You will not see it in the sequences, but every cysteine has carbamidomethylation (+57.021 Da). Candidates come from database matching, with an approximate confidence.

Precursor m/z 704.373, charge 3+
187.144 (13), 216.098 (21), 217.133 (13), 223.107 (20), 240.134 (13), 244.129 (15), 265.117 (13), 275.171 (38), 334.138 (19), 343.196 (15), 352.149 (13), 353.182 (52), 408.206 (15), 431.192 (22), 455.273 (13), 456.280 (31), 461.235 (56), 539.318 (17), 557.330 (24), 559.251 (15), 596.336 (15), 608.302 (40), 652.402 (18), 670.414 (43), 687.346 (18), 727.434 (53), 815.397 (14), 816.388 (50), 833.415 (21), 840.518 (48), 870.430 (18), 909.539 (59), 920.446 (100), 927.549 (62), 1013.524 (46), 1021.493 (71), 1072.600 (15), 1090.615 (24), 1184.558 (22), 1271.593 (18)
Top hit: KDVLTIGLSYTSQPFGEGAK
Posterior probability: 0.99
Molecular formula: C95H151N23O31 | Bonds covered: 15 of 19 | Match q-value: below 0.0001 | Source protein: Porin (aq_1862, O67714) | Precursor neutral mass: 2110.097 Da | Order not fixed by the main ion series: K1-D2, G16-E17, G18-K20
Assignments: y3 +GAK at 275.171, y5 +GE at 461.235, y6 +F at 608.302, y7²⁺ +P at 353.182, y8 +Q at 833.415, y9 +S at 920.446, y10 +T at 1021.493, y11 +Y at 1184.558, y12 +S at 1271.593, b2 +KD at 244.129, b3 +V at 343.196, b4 +L at 456.280, b5 +T at 557.330, b6 +I at 670.414, b7 +G at 727.434, b8 +L at 840.518, b9 +S at 927.549, b10 +Y at 1090.615, b11²⁺ +T at 596.336, y7-H2O at 687.346, y8-H2O at 815.397, y8-NH3 at 816.388, y8-H2O²⁺ at 408.206, b5-H2O at 539.318, b6-H2O at 652.402, b9-H2O at 909.539, b9-H2O²⁺ at 455.273, b10-H2O at 1072.600, SQ internal at 216.098, YT internal at 265.117, FGE internal at 334.138, SYT internal at 352.149, PFGE internal at 431.192, PFGEGA internal at 559.251

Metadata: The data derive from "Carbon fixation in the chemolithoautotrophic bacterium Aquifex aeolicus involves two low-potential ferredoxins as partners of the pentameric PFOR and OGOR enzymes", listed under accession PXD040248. The sample derives from Aquifex aeolicus. The sample: strain: VF5; material: cells; medium: SME mineral medium with thiosulfate under H2/CO2; time: late exponential phase; extract: total protein extract (5% SDS), S-Trap digestion. For digestion, trypsin was used. The spectra come from Q Exactive, and fragmentation was by HCD.